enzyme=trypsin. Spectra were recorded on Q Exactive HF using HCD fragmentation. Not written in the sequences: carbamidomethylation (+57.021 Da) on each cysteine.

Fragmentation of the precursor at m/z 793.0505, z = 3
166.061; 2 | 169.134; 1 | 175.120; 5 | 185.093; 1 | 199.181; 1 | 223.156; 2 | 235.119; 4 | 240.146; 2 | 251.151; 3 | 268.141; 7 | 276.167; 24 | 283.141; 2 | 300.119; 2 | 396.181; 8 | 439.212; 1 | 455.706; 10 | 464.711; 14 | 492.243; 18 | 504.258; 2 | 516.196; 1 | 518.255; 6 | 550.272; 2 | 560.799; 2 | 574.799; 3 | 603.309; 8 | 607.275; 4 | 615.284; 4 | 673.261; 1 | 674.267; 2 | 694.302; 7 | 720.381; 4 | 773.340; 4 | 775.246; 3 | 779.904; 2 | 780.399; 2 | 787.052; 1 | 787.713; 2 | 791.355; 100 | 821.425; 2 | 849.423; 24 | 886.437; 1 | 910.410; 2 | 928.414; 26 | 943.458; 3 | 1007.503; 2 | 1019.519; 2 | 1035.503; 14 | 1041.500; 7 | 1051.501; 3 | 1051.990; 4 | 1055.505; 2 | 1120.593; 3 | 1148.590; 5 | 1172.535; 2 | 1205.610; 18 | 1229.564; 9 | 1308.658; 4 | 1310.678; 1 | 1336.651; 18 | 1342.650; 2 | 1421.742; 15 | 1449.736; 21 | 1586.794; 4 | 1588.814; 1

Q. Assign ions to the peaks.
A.
175.12 → y1
276.17 → y2
492.24 → y4
607.28 → y5
694.30 → y6
791.36 → y7
396.18 → y7++
928.41 → y8
464.71 → y8++
1041.50 → y9
1172.54 → y10
1229.56 → y11
615.28 → y11++
1342.65 → y12
1055.51 → y19++
268.14 → b2
550.27 → b5
720.38 → b7
849.42 → b8
1035.50 → b9
518.26 → b9++
1148.59 → b10
574.80 → b10++
1205.61 → b11
603.31 → b11++
1336.65 → b12
1449.74 → b13
1586.79 → b14
943.46 → b17++
1051.50 → b19++
773.34 → y7-H2O
910.41 → y8-H2O
455.71 → y8-H2O++
240.15 → a2
821.43 → a8
1007.50 → a9
1120.59 → a10
1308.66 → a12
1421.74 → a13
787.05 → p-H2O+++
185.09 → int. PS
223.16 → int. IH-CO
235.12 → int. HP
251.15 → int. IH
283.14 → int. PGQ
300.12 → int. PSD
439.21 → int. GMIH
516.20 → int. PSDSE

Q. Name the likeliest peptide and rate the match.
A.
#1 (pyro)-QRPGQGLEWIGMIHPSDSETR | 99%

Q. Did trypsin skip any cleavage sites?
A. No missed cleavages.